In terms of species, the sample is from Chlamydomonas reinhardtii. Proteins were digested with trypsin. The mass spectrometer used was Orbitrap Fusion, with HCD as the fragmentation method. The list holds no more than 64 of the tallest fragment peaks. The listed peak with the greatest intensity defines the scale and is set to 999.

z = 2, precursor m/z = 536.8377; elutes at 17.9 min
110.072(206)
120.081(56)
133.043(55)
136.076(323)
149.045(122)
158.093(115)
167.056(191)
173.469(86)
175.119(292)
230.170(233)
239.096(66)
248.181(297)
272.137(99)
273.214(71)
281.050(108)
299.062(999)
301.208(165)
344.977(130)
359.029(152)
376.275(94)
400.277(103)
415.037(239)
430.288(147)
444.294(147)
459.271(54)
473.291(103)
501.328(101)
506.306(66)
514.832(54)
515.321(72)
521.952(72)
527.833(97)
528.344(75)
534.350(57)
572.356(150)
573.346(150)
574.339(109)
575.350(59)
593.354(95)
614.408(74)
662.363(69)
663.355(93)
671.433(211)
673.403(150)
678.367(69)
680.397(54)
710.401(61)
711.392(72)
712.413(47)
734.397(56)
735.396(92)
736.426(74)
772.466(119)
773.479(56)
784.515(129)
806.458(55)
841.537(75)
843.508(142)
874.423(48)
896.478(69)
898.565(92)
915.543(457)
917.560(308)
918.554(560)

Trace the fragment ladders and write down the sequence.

The 2+ precursor ion, m/z 536.8377, has neutral mass 1071.661 Da.

y ions read from the C-terminal end; the starting point is water plus a proton (19.018):
y1 175.119: +156.101 = R
y? 459.271: +284.152 = a gap consistent with Q + R
y? 572.356: +113.085 = L/I
y? 673.403: +101.047 = T
y? 772.466: +99.063 = V
Last y ion to whole peptide (MH+): 300.20 = A with the terminal +229.16

Stepping through the b ions from the N-terminus, beginning from a proton (1.007):
b1 301.208: +300.201 = A with the terminal +229.16
b2 400.277: +99.069 = V
b3 501.328: +101.051 = T
b4 614.408: +113.080 = L/I
b5 671.433: +57.025 = G
b6 784.515: +113.082 = L/I
b7 841.537: +57.022 = G
b8 898.565: +57.028 = G
Whole peptide (MH+, less water) minus the last b ion: 156.09 = R

The matching sequence is (+229.16)-AVTIGLGGR, which has a calculated mass of 1071.660 Da. The ladders do not distinguish L from I.

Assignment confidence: confident
Assignments:
158.093	y1-NH3
175.119	y1
230.170	whole tag
272.137	y3-NH3
273.214	a1
301.208	b1
400.277	b2
459.271	y5
501.328	b3
527.833	precursor-H2O 2+
572.356	y6
614.408	b4
671.433	b5
673.403	y7
772.466	y8
784.515	b6
841.537	b7
898.565	b8